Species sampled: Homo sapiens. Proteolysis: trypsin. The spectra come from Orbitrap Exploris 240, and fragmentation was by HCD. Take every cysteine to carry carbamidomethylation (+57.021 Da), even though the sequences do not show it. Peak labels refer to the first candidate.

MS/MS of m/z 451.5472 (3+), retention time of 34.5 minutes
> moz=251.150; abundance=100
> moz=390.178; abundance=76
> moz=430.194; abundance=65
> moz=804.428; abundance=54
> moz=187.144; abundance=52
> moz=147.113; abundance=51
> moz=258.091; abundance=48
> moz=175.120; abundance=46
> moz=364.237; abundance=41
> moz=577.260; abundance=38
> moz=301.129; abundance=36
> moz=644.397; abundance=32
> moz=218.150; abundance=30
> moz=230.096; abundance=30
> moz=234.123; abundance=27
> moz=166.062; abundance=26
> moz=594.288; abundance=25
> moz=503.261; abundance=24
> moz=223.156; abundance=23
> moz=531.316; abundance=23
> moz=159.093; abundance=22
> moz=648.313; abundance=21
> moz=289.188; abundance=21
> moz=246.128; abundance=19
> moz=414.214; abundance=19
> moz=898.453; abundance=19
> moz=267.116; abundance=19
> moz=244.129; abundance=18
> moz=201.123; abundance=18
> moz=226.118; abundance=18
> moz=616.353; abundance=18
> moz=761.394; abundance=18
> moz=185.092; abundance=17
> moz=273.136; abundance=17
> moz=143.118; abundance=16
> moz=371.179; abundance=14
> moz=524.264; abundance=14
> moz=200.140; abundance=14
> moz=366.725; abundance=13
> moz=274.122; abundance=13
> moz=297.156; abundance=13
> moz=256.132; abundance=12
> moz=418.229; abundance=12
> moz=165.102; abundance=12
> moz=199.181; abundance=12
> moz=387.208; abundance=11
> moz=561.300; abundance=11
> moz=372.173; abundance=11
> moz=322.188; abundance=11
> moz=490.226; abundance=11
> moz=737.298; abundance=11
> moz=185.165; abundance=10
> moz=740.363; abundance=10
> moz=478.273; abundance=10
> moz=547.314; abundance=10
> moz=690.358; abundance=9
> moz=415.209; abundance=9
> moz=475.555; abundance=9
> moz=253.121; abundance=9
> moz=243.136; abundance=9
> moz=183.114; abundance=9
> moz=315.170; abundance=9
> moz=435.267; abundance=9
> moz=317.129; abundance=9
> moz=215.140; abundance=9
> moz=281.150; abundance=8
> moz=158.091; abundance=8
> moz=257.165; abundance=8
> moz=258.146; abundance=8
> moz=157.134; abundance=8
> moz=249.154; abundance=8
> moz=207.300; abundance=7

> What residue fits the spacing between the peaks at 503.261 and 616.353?
The observed gap, 113.092, agrees with the residue mass of leucine or isoleucine (L/I), 113.084.

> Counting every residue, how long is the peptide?
Residue count: 11.

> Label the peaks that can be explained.
253.121 = y2, 390.178 = y3, 503.261 = y4, 616.353 = y5, 244.129 = b2, 315.170 = b3, 430.194 = b4, 577.260 = b5, 737.298 = b6, 226.118 = b2-H2O, 297.156 = b3-H2O

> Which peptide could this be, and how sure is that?
DKADFCIIHYA (confidence 99%)

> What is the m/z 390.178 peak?
You are looking at y3 at m/z 390.178, which corresponds to the last 3 residues (HYA), charge 1+.

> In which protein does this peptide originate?
Myosin-10 (MYH10, P35580), residues 571 to 581; the same sequence is also encoded elsewhere (other genes: 1).